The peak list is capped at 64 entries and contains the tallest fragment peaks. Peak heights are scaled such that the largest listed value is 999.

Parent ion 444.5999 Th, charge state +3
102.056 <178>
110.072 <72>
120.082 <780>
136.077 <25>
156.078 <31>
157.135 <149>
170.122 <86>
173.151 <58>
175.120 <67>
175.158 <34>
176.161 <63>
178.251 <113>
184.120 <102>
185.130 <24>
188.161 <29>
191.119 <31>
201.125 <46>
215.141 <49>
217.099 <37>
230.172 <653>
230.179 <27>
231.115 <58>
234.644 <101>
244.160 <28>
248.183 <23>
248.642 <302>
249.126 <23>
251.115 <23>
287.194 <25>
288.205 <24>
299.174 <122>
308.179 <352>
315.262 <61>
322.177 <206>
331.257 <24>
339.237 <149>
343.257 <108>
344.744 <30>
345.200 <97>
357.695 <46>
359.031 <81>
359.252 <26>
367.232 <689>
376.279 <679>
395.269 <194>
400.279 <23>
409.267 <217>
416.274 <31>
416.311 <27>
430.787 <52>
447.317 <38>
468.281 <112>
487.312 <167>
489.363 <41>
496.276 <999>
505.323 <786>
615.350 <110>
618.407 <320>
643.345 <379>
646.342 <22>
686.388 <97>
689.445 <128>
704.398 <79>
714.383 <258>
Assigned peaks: 376.28 is y1 +K(+229.16), 505.32 is y2 +E, 618.41 is y3 +L, 689.45 is y4 +A, 367.23 is b1 +(+229.16)-H, 184.12 is b1²⁺, 496.28 is b2 +E, 248.64 is b2²⁺, 643.35 is b3 +F, 322.18 is b3²⁺, 714.38 is b4 +A, 357.70 is b4²⁺, 359.25 is y1-NH3, 487.31 is y2-H2O, 244.16 is y2-H2O²⁺, 339.24 is a1, 468.28 is a2, 615.35 is a3, 686.39 is a4, 157.14 is internal AL-CO, 185.13 is internal AL, 102.06 is Imm-E, 110.07 is Imm-H, 120.08 is Imm-F, 230.17 is intact tag
Suggested sequence: (+229.16)-HEFALEK(+229.16)
Conf.: very high
PTMs: a TMT 6/10/11-plex tag on the N-terminus and a TMT 6/10/11-plex tag on K7 | Elemental formula: C56[13C]8H100N12[15N]2O16 | Precursor mass error: +9.6 ppm | Intensity explained: 74% | Bond coverage: 6 of 6 | From protein: Probable nicotinate-nucleotide adenylyltransferase (nadD, B8FUR7) | Position in protein: 33-39 | Precursor neutral mass: 1330.778 Da | Stretches of unproven order: none

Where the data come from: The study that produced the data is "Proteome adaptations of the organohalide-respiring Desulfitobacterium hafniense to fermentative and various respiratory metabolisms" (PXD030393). Biological source: Desulfitobacterium hafniense DCB-2. Experimental condition: strain: DCB-2; material: cells; extract: OFF-Gel peptide fraction; fraction: 05. Proteins were digested with trypsin. Acquisition details: instrument Orbitrap Fusion Lumos, fragmentation HCD.